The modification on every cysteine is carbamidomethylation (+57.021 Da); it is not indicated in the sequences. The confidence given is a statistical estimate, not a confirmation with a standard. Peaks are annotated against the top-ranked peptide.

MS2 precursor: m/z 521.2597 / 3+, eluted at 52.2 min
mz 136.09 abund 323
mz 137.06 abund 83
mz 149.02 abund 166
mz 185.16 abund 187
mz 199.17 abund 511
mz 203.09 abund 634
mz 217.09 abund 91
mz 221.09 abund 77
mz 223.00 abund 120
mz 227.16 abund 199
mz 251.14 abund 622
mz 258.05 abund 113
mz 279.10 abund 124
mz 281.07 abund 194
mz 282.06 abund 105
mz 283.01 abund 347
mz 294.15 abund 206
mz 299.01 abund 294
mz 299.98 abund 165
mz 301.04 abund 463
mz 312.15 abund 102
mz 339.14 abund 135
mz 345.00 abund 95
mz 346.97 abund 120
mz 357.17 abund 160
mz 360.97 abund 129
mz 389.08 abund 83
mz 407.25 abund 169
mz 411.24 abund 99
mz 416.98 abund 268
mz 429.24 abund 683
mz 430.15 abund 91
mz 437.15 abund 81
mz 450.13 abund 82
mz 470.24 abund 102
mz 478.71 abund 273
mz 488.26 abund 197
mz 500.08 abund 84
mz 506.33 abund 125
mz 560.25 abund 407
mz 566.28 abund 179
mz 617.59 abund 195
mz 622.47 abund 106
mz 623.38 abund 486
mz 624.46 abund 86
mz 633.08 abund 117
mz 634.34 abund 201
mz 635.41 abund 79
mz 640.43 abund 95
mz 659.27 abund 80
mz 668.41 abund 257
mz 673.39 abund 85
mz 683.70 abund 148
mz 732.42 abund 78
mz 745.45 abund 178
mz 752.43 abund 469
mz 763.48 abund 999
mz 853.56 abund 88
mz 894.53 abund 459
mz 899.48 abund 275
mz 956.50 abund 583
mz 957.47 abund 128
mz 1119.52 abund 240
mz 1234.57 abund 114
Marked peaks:
imm. Y 136.09
y1 185.16
a2 199.17
b2 227.16
y5++ 312.15
y3-H2O 411.24
y3 429.24
y3 13C 430.15
y7++ 450.13
y8++ 478.71
y9++ 560.25
y4 566.28
y5 623.38
y5 13C 624.46
y11-H2O++ 659.27
y11++ 668.41
y6 752.43
y7 899.48
y8 956.50
y8 13C 957.47
y9 1119.52
y10 1234.57
What it could be:
1) ILTDYGFEGHPFR[+10.0083], very strong, 99%
Mods: a heavy SILAC label on R13
Chemical formula: C67[13C]6H102N14[15N]4O20
Calculated mass: 1560.7600 Da
Mass error: -1.8 ppm
Share of listed intensity explained: 41%
Protein match: NADH dehydrogenase [ubiquinone] iron-sulfur protein 3, mitochondrial (NDUFS3, O75489)
Residues the ladder does not order: P11-F12

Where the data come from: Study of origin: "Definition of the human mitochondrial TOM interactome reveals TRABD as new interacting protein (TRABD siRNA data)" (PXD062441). The sample is from Homo sapiens. Conditions of this sample: strain: HEK293 Flp-In T-REx; material: whole cell lysate; medium: SILAC DMEM high glucose with 10% dialyzed FBS; time: 72 h after siRNA transfection; silac mix: TRABD siRNA versus non-targeting siRNA. The proteins were cleaved with trypsin. Mass spectrometer Orbitrap Ascend, fragmentation HCD. Fragment m/z values are accurate only to about 0.5.